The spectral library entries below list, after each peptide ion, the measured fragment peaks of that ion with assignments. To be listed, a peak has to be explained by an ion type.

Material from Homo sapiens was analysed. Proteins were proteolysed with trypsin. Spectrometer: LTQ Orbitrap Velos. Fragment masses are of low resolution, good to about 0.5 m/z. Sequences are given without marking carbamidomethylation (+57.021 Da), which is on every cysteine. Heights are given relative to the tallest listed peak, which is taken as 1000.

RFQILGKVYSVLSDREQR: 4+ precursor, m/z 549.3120
<pre>
- (627.04,1000) [y10^2+]
- (676.48,514) [y11^2+]
- (631.56,455) [b16^3+]
- (658.36,262) [b5]
- (303.25,234) [y2]
- (768.92,192) [y13^2+]
- (715.28,126) [b6]
- (646.40,112) [b11^2+]
- (471.84,108) [b8^2+]
- (740.67,93) [y12^2+]
- (432.27,92) [y3 or b3]
- (641.38,92) [b5-NH3]
- (659.36,58) [b5 M+1]
- (716.43,52) [b6 M+1]
- (528.27,42) [b4-NH3]
</pre>
Assignment confidence: 99%